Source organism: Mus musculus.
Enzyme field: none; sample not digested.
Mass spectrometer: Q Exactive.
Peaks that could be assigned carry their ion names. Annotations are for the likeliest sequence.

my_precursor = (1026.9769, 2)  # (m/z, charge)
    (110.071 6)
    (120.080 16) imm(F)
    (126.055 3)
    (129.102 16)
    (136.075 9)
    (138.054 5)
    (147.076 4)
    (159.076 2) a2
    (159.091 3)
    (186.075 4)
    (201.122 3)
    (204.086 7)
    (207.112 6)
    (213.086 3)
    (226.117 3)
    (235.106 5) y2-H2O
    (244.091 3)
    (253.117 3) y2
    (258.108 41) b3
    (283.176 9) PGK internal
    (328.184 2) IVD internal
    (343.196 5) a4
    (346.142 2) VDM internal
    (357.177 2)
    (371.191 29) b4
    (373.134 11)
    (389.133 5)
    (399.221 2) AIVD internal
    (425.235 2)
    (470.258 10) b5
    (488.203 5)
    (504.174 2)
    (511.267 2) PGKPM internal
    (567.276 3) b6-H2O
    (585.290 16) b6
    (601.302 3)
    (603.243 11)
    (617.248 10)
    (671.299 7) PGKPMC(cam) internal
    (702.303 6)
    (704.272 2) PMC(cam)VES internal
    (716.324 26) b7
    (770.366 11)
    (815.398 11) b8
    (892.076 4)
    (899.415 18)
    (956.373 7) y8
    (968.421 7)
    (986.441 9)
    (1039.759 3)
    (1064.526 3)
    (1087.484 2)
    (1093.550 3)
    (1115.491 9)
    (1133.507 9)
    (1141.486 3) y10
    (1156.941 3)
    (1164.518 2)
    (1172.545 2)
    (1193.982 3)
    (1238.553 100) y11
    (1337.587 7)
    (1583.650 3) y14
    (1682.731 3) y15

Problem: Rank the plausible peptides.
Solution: DAAIVDMVPGKPMC(cam)VESFS
Probability: 99%

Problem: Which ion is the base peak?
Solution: That peak, m/z 1238.553, is y11: the last 11 residues (PGKPMCVESFS), charge 1+.

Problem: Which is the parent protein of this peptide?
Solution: Elongation factor 1-alpha 1 (Eef1a1, P10126), residues 398 to 416.

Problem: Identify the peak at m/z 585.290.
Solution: The annotation at m/z 585.290 is b6, which stands for the first 6 residues (DAAIVD), charge 1+.